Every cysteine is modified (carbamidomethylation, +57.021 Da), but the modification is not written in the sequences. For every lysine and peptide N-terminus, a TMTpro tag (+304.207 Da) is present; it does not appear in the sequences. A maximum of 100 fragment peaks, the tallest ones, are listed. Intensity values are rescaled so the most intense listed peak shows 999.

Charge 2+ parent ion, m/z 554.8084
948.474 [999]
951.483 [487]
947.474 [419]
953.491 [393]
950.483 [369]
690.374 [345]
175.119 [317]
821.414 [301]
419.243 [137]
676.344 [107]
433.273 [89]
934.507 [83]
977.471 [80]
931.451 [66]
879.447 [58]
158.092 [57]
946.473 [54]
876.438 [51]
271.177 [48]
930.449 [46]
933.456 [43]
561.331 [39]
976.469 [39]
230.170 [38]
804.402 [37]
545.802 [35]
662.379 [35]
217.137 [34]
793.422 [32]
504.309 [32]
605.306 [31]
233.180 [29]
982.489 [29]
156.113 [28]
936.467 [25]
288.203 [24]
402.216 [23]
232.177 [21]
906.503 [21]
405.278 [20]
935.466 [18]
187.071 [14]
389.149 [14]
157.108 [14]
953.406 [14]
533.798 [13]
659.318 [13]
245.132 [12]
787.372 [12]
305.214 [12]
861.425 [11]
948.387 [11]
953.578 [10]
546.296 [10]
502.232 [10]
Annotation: 175.12 -> y1, 288.20 -> y2, 419.24 -> y3, 605.31 -> y5, 676.34 -> y6, 433.27 -> b1, 504.31 -> b2, 561.33 -> b3, 690.37 -> b4, 821.41 -> b5, 157.11 -> y1-H2O, 158.09 -> y1-NH3, 271.18 -> y2-NH3, 402.22 -> y3-NH3, 659.32 -> y6-NH3, 405.28 -> a1, 662.38 -> a4, 793.42 -> a5, 545.80 -> parent-H2O^2+, 546.30 -> parent-NH3^2+, 389.15 -> internal AGEM, 305.21 -> tag ion
First choice: QAGEMIR [0.99]
PTMs: only the fixed ones; Elemental formula: C40[13C]7H82N12[15N]2O14S; Precursor mass error: -0.8 ppm; Share of listed intensity explained: 33%; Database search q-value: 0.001; Protein: Inositol monophosphatase 1 (Impa1, O55023); Organism: Mus musculus; Neutral mass: 1107.602 Da; Residues the ladder does not order: none

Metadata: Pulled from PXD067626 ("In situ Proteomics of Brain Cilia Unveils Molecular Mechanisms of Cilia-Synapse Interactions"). The analysed material came from Mus musculus. Conditions of this sample: extract: streptavidin-enriched biotinylated proteins; fraction: fraction 4. Protein digestion was performed with trypsin. For these spectra the fragmentation method was HCD.